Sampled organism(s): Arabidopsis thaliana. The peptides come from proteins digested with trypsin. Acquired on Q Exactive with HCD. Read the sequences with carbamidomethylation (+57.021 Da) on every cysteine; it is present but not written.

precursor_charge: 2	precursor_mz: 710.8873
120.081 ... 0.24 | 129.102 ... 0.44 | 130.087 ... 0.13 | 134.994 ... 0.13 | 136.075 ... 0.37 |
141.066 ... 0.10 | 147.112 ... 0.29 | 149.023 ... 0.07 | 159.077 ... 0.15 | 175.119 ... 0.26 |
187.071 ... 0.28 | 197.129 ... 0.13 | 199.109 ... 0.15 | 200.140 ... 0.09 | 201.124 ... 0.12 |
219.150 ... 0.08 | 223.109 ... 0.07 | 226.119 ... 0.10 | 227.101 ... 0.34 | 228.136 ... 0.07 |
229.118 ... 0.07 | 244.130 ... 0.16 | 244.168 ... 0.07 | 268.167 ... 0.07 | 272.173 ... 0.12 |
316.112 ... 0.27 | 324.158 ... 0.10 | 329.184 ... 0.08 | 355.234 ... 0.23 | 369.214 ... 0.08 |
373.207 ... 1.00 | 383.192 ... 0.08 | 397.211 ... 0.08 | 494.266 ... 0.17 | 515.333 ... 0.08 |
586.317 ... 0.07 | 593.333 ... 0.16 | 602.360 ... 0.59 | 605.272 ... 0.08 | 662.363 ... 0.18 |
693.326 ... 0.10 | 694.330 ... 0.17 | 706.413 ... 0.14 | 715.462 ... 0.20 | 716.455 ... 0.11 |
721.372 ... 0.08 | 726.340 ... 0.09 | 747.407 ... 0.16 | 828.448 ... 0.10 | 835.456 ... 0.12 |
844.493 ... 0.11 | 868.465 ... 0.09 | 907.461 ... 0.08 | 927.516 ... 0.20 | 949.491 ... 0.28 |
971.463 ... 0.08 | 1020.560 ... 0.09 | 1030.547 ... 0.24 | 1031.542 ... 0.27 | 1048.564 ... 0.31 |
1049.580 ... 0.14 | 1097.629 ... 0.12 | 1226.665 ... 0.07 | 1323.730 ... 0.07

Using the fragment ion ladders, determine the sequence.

The precursor ion at m/z 710.8873 carries charge 2+, so its neutral mass is 1419.760 Da.

y ladder (C-terminus first), start = water + proton (19.018):
y1 147.112: +128.094 = K
y3 373.207: +226.095 = maybe E + P; order not shown
y5 586.317: +213.110 = maybe G + R, or N + V; order not shown
y7 828.448: +242.131 = maybe E + L/I, or K + N; order not shown
y8 927.516: +99.068 = V
y10 1097.629: +170.113 = maybe A + V, or G + L/I; order not shown
y11 1226.665: +129.036 = E
y12 1323.730: +97.065 = P
From the end of the y ladder to the whole peptide (MH+): 97.04 = P

b series, reading in from the N-terminus, initial value a proton (1.007):
b? 324.158: +323.151 = maybe H + W; order not shown
b? 494.266: +170.108 = maybe A + V, or G + L/I; order not shown
b? 593.333: +99.067 = V
b? 706.413: +113.080 = L/I
b? 835.456: +129.043 = E
b? 949.491: +114.035 = N
b? 1048.564: +99.073 = V
Remainder from the last b ion to MH+ minus water: 354.19 = an unread stretch

Putting the steps together: PPE<170.108>VLENV<226.095>K. This is not a full sequence. L = Leu or Ile.

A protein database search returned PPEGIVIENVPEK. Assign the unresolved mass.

The gap of 170.108 is GI, calculated 170.106.
The gap of 226.095 is PE, calculated 226.095.
Its calculated mass is 1419.761 Da, and the precursor gives 1419.760.

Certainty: 99%
Assigned peaks:
m/z 147.112: y1
m/z 373.207: y3
m/z 586.317: y5
m/z 828.448: y7
m/z 927.516: y8
m/z 1097.629: y10
m/z 1226.665: y11
m/z 1323.730: y12
m/z 662.363: y12^2
m/z 324.158: b3
m/z 494.266: b5
m/z 593.333: b6
m/z 706.413: b7
m/z 835.456: b8
m/z 949.491: b9
m/z 1048.564: b10
m/z 129.102: y1-H2O
m/z 130.087: y1-NH3
m/z 1030.547: b10-H2O
m/z 1031.542: b10-NH3
m/z 397.211: PEGI internal